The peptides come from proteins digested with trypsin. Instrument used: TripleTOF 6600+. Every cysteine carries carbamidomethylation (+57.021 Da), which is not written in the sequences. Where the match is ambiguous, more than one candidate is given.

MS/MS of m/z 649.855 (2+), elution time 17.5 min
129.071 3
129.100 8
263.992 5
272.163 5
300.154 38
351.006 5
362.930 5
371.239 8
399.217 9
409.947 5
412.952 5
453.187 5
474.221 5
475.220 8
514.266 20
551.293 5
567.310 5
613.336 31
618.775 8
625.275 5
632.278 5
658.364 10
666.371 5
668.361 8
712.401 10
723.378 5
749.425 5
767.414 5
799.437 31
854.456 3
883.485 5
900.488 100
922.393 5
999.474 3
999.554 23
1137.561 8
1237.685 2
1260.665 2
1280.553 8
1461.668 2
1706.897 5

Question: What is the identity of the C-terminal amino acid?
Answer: R (arginine).

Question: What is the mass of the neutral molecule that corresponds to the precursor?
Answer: 1297.695 Da, which is the difference m/z − 1.00728 multiplied by 2.

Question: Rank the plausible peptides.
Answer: GELVTSVVPNGAR, probability 99%

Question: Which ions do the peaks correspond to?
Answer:
a3	272.16
b3	300.15
b4	399.22
y5	514.27
y6	613.34
b7-18	668.36
y7	712.40
b8-18	767.41
y8	799.44
y9	900.49
y10	999.55

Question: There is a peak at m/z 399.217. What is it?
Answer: At m/z 399.217: b4, corresponding to the first 4 residues (GELV), charge 1+.

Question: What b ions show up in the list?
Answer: b3 and b4.

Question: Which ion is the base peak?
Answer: m/z 900.488 represents y9, namely the last 9 residues (TSVVPNGAR), charge 1+.